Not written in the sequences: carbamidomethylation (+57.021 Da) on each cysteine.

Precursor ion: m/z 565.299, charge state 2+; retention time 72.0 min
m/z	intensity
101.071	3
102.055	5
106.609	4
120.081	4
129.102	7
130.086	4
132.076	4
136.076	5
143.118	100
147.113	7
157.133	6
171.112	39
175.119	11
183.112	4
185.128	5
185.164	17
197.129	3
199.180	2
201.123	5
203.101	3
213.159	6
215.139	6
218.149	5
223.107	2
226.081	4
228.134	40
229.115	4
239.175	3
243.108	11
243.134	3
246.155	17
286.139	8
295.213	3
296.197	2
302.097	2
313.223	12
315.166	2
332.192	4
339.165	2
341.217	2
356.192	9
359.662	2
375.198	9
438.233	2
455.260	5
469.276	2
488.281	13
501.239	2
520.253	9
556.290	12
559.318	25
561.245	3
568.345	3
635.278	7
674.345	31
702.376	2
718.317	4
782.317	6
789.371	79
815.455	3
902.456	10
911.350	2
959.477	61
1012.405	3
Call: GLGLDDALEAR, near certain, 99%
Molecular formula: C47H80N14O18
Theoretical neutral mass: 1128.5775 Da
Matched intensity: 73%
Measured neutral mass: 1128.583 Da
Order not shown by the fragments: G1-L2
What each peak is: 102.055 (immonium E), 143.118 (a2), 157.133 (internal AL-CO), 171.112 (b2), 175.119 (y1), 185.128 (internal AL), 215.139 (internal LE-CO), 228.134 (b3), 243.134 (internal LE), 246.155 (y2), 286.139 (internal GLD), 302.097 (internal DDA), 313.223 (a4), 341.217 (b4), 375.198 (y3), 438.233 (b5-H2O), 488.281 (y4), 556.290 (prec-H2O²⁺), 559.318 (y5), 674.345 (y6), 789.371 (y7), 902.456 (y8), 959.477 (y9)

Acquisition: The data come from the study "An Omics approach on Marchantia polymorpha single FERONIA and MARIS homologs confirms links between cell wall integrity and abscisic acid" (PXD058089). Biological source: Marchantia polymorpha. Sample details: run type: fraction series; material: thallus with rhizoids; pooled conditions: Tak-1, Tak-2, Mpfer-1, Mpmri-1; extract: strong cation exchange fractionation; fraction: SCX fraction 5. The digestion used trypsin. Instrument and fragmentation method: Q Exactive Plus, HCD.